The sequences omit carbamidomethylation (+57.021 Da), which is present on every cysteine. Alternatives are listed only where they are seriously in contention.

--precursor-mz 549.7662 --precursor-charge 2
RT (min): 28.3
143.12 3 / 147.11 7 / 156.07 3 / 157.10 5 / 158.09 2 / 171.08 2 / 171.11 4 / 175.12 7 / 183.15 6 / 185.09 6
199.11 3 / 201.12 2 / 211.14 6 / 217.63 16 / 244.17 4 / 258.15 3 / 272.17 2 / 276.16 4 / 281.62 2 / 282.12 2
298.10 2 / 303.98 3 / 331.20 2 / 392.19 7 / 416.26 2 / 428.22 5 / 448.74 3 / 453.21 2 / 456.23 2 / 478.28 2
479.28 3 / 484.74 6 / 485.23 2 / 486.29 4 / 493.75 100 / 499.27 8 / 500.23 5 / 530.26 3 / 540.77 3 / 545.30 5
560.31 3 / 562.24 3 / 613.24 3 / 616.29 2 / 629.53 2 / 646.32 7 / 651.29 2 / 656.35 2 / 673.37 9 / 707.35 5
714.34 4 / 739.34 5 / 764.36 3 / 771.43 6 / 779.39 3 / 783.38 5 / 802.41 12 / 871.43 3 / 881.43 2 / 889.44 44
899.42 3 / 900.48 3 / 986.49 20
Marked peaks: y1 = 147.11; y2 = 276.16; y4 = 486.29; y5 = 646.32; y6 = 783.38; y6++ = 392.19; y7++ = 448.74; b4 = 453.21; b5 = 613.24; y2-H2O = 258.15; precursor-H2O++ = 540.77
Candidate: DSIHCPLEK - fairly high, 90%
Modifications: only the fixed ones
Elemental formula: C46H75N13O16S
Precursor error: +0.3 ppm
Taxon: Bos taurus
Observed mass: 1097.518 Da
Residues the ladder does not order: D1-S2, P6-L7
Likely interfering peptide: IPSEQEQLR, charge 2, m/z 550.29; its peaks: y1 = 175.12; b2 = 211.14; y3 = 416.26; y4 = 545.30; y5 = 673.37; y6 = 802.41; y7 = 889.44; y8 = 986.49

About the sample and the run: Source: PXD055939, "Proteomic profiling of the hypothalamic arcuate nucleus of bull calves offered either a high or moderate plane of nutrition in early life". The sample was sourced from Bos taurus. Recorded for this sample: material: hypothalamic arcuate nucleus. The peptides result from digestion with trypsin. Recorded with HCD fragmentation (instrument: Q Exactive HF).